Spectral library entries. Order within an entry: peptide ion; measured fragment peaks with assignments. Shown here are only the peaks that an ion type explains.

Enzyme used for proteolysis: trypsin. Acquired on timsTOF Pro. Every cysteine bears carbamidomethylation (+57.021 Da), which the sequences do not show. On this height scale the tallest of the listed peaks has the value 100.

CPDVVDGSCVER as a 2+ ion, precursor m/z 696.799
355.101;5 b3-H2O / 373.114;10 b3 / 403.229;4 y3 / 404.162;4 int GSCV / 444.189;10 a4
472.182;18 b4 / 571.252;5 b5 / 650.287;5 y5 / 686.283;4 b6 / 687.790;33 precursor-H2O^2
707.314;52 y6 / 804.323;11 y7-H2O / 822.337;70 y7 / 921.406;47 y8 / 1020.472;5 y9
1135.505;11 y10 / 1392.586;100 precursor
Conf.: 99%